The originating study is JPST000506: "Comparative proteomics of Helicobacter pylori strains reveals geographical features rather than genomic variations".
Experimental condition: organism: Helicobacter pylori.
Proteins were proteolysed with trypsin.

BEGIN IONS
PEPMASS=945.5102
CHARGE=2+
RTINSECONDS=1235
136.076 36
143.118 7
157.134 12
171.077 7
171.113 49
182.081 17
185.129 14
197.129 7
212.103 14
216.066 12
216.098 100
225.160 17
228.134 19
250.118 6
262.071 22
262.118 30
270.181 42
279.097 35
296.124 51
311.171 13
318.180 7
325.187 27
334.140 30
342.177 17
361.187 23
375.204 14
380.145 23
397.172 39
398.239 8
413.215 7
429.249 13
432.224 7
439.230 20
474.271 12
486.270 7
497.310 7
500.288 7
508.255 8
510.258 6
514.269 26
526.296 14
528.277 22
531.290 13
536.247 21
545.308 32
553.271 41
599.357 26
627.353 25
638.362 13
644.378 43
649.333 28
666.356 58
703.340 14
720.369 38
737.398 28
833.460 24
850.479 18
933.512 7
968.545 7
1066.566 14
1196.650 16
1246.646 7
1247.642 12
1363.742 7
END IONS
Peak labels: 182.081 -> y1 +Y, 296.124 -> y2 +N, 397.172 -> y3 +T, 510.258 -> y4 +I, 1246.646 -> y11, 171.113 -> b2 +VA, 270.181 -> b3 +V, 531.290 -> b5 +FN, 644.378 -> b6 +L, 968.545 -> b9 +PNL, 1196.650 -> b11 +NN, 279.097 -> y2-NH3, 380.145 -> y3-NH3, 514.269 -> b5-NH3, 627.353 -> b6-NH3, 1363.742 -> b13-NH3, 143.118 -> a2, 318.180 -> internal AVF, 325.187 -> internal NLP, 342.177 -> internal NLN, 361.187 -> internal VFN, 375.204 -> internal FNL, 413.215 -> internal NNLA, 432.224 -> internal AVFN, 439.230 -> internal NLPN, 474.271 -> internal VFNL, 553.271 -> internal PNLNN, 666.356 -> internal PNLNNL, 136.076 -> immonium Y
Top hit: VAVFNLPNLNNLAITNY, probability 0.99
Modifications: none; Calculated mass: 1889.0047 Da; Share of listed intensity explained: 51%; From protein: Cag pathogenicity island protein CagA (CagA, A0A097ZNM1); Residues: 540-556; Precursor neutral mass: 1889.006 Da